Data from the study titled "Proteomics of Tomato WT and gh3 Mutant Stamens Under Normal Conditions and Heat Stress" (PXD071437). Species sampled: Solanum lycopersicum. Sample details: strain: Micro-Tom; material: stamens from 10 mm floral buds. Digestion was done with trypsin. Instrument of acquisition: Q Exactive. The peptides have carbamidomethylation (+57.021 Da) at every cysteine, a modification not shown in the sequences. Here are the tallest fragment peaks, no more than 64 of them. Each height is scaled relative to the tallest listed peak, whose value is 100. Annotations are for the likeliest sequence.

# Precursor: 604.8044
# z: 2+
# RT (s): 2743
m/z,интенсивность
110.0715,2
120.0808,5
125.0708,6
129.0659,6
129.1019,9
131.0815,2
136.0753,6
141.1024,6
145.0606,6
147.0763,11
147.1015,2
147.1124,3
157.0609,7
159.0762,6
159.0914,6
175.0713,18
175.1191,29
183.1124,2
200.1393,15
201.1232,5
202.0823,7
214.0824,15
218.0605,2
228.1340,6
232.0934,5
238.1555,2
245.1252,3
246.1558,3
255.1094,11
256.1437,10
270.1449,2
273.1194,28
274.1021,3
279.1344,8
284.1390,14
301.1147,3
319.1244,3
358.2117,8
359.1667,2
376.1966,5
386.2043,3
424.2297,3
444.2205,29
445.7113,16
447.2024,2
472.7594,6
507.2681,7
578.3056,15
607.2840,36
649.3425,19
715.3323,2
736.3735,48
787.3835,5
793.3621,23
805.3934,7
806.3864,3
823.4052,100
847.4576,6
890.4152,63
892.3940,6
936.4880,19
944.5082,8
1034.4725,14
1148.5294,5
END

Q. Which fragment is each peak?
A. y8 = 823.41 | y7 = 736.37 | y1 = 175.12 | b3 = 273.12 | y9 = 936.49 | y6 = 649.34 | int(SS) = 175.07 | int(NL-CO) = 200.14 | y5 = 578.31 | int(SS-CO) = 147.08 | b3-H2O = 255.11 | y8-H2O = 805.39 | int(SS-H2O) = 157.06 | y4 = 507.27 | int(SN) = 202.08 | b2 = 159.08 | int(NL) = 228.13 | y3-NH3 = 376.20 | immonium F = 120.08 | int(LS) = 201.12 | b4 = 386.20 | y8-NH3 = 806.39 | a3 = 245.13 | y2 = 246.16 | int(LS-H2O) = 183.11 | a2 = 131.08

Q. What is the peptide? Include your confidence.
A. {"ASNLSSAANFAR": "near certain"}

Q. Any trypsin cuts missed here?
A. No, none.

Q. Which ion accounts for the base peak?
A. That peak, m/z 823.4052, is y8: the last 8 residues (SSAANFAR), charge 1+.

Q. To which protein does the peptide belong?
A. Coatomer subunit alpha (LOC101251283, K4BVH7), residues 1108 to 1119.